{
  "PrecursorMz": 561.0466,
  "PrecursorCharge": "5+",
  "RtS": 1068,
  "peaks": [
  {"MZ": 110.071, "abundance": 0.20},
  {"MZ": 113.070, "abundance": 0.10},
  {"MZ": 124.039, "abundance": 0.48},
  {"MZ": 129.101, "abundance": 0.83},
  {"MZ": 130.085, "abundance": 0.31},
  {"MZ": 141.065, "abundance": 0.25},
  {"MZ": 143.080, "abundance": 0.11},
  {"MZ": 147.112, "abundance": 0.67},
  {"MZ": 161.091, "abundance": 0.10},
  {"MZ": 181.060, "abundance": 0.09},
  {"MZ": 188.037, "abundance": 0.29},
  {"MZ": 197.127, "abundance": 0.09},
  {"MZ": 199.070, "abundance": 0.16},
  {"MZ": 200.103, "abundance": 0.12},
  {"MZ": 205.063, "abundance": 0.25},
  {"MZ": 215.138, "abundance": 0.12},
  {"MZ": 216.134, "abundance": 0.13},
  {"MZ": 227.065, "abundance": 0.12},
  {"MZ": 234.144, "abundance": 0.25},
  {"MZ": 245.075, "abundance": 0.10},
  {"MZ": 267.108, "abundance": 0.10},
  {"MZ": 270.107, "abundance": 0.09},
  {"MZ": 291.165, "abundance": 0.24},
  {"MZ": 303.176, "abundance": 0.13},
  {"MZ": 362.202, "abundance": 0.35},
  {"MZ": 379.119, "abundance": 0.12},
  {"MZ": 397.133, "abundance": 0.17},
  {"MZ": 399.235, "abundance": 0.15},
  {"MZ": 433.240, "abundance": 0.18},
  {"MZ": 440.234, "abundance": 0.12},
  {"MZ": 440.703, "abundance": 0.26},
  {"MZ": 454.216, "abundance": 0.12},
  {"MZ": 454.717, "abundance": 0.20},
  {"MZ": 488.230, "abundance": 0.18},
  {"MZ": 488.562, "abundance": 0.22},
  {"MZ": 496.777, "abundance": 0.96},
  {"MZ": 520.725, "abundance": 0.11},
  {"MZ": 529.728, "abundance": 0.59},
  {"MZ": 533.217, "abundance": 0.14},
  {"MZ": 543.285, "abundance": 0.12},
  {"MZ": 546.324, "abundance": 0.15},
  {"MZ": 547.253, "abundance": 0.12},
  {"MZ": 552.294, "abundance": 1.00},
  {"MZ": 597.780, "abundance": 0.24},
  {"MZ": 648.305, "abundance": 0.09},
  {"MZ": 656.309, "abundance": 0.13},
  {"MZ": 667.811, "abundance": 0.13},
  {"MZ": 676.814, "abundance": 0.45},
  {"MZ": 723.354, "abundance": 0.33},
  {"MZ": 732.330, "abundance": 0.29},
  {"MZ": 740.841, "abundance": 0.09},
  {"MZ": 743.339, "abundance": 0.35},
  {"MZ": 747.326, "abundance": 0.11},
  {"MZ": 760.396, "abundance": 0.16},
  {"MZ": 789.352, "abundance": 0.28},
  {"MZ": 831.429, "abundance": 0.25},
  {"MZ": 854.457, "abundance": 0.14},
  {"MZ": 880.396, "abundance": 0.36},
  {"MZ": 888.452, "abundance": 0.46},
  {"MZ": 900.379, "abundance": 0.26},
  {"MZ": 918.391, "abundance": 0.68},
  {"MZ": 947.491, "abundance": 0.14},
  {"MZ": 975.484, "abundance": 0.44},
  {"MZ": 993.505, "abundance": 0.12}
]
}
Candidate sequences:
  EDSTADDSKDSVAQGTTNVHSSEHAGR (0.90)
PTMs: none | Formula: C109H173N37O50 | Intensity explained: 20% | Bond coverage: 11 of 26 | Source protein: Proliferation marker protein Ki-67 (MKI67, P46013) | Organism: Homo sapiens | Stretches of unproven order: E1-D2, S3-A13, N18-V19, S22-E23, A25-R27
Fragment assignments: 110.071 is immonium H, 227.065 is b2-H2O, 245.075 is b2, 303.176 is y3, 440.234 is y4, 440.703 is y8++, 547.253 is y10++, 597.780 is y11++, 648.305 is y12++, 656.309 is y6, 667.811 is y13-H2O++, 676.814 is y13++, 732.330 is y14-NH3++, 740.841 is y14++, 743.339 is y7, 880.396 is y8
Another precursor seems to contribute: EIRPTYAGSK/2 at m/z 561.30, with 147.112 is y1, 234.144 is y2, 291.165 is y3, 362.202 is y4, 399.235 is b3, 760.396 is b6, 831.429 is b7, 888.452 is b8, 975.484 is b9

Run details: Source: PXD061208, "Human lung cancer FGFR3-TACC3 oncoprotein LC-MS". Source species: Homo sapiens. The sample: strain: A549; material: cell lysate immunoprecipitate; extract: anti-FLAG immunoprecipitation. The digesting enzyme was trypsin. Fragmentation by HCD; spectra measured on Orbitrap Exploris 480.